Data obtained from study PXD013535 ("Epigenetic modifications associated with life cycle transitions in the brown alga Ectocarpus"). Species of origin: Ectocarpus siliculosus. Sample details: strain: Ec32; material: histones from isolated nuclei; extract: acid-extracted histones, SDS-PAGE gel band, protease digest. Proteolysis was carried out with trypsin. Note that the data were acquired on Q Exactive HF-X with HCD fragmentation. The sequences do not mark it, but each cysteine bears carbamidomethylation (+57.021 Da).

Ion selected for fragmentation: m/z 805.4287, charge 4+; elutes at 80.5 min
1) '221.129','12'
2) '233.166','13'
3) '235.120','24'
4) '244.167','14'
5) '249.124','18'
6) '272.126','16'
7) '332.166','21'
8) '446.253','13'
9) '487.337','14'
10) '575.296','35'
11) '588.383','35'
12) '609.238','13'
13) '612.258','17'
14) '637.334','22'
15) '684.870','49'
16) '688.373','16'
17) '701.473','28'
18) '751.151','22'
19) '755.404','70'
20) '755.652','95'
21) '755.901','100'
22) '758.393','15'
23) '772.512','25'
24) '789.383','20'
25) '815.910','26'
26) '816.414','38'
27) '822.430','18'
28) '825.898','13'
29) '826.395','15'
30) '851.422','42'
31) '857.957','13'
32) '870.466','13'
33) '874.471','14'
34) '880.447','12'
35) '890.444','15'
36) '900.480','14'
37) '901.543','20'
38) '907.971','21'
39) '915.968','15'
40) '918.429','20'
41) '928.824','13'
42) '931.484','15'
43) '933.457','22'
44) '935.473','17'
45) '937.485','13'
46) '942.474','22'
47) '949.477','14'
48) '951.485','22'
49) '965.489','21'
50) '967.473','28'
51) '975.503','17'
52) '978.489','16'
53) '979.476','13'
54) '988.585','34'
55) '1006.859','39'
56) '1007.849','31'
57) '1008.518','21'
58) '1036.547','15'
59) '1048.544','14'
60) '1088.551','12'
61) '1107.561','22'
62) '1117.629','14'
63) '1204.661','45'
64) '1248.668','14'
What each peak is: {"487.34": "y4", "244.17": "y4^2", "588.38": "y5 +T", "701.47": "y6 +L", "772.51": "y7 +A", "901.54": "y8 +E", "988.59": "y9 +S", "1117.63": "y10 +E", "1204.66": "y11 +S", "928.82": "y25^3", "1006.86": "y27^3 +PH", "755.40": "y27^4", "915.97": "b16^2", "951.49": "b17^2 +A", "816.41": "b22^3", "942.47": "b17-18^2", "1107.56": "b20-17^2", "755.65": "y27^4+i", "755.90": "y27^4+2i"}
Proposed sequence: TVPHSIRLDEPLDLEDALSESEALTAIRK
How sure: 0.90
Modified residues: none; Formula: C139H232N38O49; Share of listed intensity explained: 44%; Bonds covered: 12 of 28; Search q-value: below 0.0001; Species: Ectocarpus siliculosus; Measured neutral mass: 3217.686 Da; Order not shown by the fragments: T1-V2, P3-H4, S5-D16, A26-K29